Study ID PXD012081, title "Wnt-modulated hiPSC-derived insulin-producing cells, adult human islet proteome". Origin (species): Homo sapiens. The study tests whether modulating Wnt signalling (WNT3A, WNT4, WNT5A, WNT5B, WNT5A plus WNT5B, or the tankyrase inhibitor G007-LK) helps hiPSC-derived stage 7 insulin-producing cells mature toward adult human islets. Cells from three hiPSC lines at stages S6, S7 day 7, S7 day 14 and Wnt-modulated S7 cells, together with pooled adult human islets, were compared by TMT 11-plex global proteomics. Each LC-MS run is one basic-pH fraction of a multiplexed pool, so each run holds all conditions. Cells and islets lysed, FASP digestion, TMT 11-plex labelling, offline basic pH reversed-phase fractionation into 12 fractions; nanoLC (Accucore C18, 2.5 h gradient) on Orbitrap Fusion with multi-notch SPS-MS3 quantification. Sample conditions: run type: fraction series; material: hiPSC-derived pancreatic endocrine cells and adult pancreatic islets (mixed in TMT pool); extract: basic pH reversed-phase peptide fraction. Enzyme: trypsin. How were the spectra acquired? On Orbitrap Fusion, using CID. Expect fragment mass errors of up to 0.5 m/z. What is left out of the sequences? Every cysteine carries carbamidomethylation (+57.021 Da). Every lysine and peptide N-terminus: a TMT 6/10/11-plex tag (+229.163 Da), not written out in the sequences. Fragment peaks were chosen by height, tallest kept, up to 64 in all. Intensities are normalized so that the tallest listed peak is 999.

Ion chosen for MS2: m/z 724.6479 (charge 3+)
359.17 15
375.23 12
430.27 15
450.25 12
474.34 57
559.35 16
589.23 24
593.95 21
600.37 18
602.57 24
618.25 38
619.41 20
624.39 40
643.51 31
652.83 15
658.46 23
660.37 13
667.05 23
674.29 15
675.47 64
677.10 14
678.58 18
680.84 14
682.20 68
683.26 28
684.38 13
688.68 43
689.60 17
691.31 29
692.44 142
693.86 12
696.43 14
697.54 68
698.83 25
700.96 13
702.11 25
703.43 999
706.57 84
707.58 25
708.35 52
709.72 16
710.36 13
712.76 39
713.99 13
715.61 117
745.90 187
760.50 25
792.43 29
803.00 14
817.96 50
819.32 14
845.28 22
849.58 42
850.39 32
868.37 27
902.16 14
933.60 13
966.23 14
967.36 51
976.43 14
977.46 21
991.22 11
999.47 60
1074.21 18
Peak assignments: y6 at 682.20; y8 at 868.37; y14++ at 792.43; b2 at 474.34; b3 at 589.23; b8++ at 602.57; b11++ at 745.90; b16++ at 999.47; y6 iso1 at 683.26
Proposed peptides:
#1 EDDRSWQGTADGGM[+15.9949]MDR (50%)
#2 EDDRSWQGTADGGMM[+15.9949]DR (45%)
Protein match: Scaffold attachment factor B1 (SAFB, Q15424) | Location: 828-844 | Taxon: Homo sapiens | Observed mass: 2170.922 Da